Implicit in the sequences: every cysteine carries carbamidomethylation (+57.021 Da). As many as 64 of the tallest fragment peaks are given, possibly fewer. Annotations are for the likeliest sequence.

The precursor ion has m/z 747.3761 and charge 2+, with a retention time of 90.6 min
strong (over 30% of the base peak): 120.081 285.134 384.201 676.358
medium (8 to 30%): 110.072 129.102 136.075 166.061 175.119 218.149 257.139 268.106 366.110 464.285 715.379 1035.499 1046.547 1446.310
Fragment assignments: 285.134 -> b2; 120.081 -> imm F; 676.358 -> y6; 384.201 -> b3; 129.102 -> y1-18; 464.285 -> y4; 110.072 -> imm H; 257.139 -> a2; 1046.547 -> y10-64; 715.379 -> prec-64^2; 218.149 -> y2
Suggested sequence: FHVSM(ox)SLPDFVAK - 90%
Chemical formula: C69H104N16O19S
Monoisotopic mass: 1492.7384 Da
Intensity explained: 77%
Backbone bonds with an ion: 5 of 12
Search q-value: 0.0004
Source protein: Lysine--tRNA ligase (CHLRE_03g160500v5, A8J7C8)
Position in protein: 106-118

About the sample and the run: The sample derives from Chlamydomonas reinhardtii. Sample conditions: material: soluble secretome of mating gametes; extract: SDS-PAGE gel slice, tryptic digest. Cleavage enzyme: trypsin. Mass spectrometer: Orbitrap Fusion.